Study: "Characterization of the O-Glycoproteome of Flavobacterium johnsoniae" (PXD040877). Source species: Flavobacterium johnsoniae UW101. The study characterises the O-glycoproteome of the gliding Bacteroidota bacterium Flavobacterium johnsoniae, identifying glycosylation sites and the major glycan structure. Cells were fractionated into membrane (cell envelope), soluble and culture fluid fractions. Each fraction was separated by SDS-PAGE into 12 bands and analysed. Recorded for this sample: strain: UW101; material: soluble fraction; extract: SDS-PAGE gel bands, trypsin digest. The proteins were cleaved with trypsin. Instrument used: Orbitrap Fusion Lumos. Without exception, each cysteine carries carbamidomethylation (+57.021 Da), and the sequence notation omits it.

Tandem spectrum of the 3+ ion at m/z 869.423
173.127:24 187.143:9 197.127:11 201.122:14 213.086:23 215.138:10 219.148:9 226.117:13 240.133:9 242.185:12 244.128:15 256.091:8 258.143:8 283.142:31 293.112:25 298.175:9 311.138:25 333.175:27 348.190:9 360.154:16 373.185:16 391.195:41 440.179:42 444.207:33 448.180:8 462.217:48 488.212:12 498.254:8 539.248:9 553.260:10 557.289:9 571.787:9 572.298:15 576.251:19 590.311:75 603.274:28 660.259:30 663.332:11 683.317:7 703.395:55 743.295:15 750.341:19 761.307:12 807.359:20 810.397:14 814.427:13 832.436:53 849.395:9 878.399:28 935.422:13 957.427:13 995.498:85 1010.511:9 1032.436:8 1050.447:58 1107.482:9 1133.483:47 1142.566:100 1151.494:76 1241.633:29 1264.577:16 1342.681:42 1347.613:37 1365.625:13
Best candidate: KDFPDFGAGDTITVFYEIKEGEK
Confidence: 99%
Close rivals: none
Elemental formula: C120H176N26O39 | Share of listed intensity explained: 89% | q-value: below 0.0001 | Organism: Flavobacterium johnsoniae
Fragment matches:
173.127 24 int. TV-CO
187.143 9 int. TI-CO
197.127 11 int. TI-H2O
201.122 14 int. TV
213.086 23 int. PD
215.138 10 int. TI
219.148 9 none
226.117 13 b2-H2O
240.133 9 none
242.185 12 int. IK
244.128 15 b2
256.091 8 none
258.143 8 y2-H2O
283.142 31 int. FY-CO
293.112 25 int. YE
298.175 9 none
311.138 25 int. FY
333.175 27 y3
348.190 9 int. TVF
360.154 16 int. DFP
373.185 16 b3-H2O
391.195 41 b3
440.179 42 int. FYE
444.207 33 y4-H2O
448.180 8 none
462.217 48 y4
488.212 12 int. PDFGA
498.254 8 y8^2
539.248 9 int. VFYE
553.260 10 int. FYEI
557.289 9 none
571.787 9 y9^2
572.298 15 y5-H2O
576.251 19 b11^2
590.311 75 y5
603.274 28 b5
660.259 30 none
663.332 11 y11-NH3^2
683.317 7 b13^2
703.395 55 y6
743.295 15 none
750.341 19 b6
761.307 12 none
807.359 20 b7
810.397 14 none
814.427 13 y7-H2O
832.436 53 y7
849.395 9 none
878.399 28 b8
935.422 13 b9
957.427 13 none
995.498 85 y8
1010.511 9 none
1032.436 8 b10-H2O
1050.447 58 b10
1107.482 9 none
1133.483 47 b11-H2O
1142.566 100 y9
1151.494 76 b11
1241.633 29 y10
1264.577 16 b12
1342.681 42 y11
1347.613 37 b13-H2O
1365.625 13 b13